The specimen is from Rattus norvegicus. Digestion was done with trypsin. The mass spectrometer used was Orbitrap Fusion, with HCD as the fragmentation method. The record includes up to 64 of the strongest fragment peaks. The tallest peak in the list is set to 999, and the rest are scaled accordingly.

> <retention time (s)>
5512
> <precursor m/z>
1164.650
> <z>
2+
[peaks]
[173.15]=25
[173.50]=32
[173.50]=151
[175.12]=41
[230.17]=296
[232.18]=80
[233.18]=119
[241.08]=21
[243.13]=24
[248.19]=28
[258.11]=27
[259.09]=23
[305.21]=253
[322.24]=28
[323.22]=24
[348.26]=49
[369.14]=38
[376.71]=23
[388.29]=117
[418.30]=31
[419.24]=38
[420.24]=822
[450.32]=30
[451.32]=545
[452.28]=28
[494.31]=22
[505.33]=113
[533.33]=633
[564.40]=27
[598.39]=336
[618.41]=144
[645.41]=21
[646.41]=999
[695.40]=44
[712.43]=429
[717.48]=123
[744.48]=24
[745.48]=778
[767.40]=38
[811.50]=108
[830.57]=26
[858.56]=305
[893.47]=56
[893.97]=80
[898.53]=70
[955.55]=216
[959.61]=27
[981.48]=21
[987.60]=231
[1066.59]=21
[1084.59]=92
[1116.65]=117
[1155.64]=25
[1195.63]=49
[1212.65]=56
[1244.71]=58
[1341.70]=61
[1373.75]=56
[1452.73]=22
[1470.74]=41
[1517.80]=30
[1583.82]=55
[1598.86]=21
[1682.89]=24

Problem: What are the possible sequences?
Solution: [+304.2071]-DLLVLEEQEGSVNFK[+304.2071] - confident

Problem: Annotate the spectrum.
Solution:
646.41,b3
420.24,b1
745.48,b4
533.33,b2
451.32,y1
712.43,y3
598.39,y2
858.56,b5
305.21,tag ion
987.60,b6
955.55,y6
618.41,a3
717.48,a4
1116.65,b7
505.33,a2
811.50,y4
1084.59,y7
898.53,y5
1341.70,y9
1244.71,b8
1373.75,b9
1212.65,y8
1583.82,y11
1195.63,y8-17
695.40,y3-17
1470.74,y10
1517.80,b11
959.61,a6
258.11,int. EQ
830.57,a5
1155.64,precursor-18^2+
1682.89,y12
243.13,int. LE
259.09,int. EE
1452.73,y10-18
1598.86,b12-18
1066.59,y7-18
241.08,int. EE-18

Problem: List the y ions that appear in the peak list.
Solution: y1, y2, y3, y4, y5, y6, y7, y8, y9, y10, y11 and y12.

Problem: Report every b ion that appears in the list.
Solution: b1, b2, b3, b4, b5, b6, b7, b8, b9 and b11.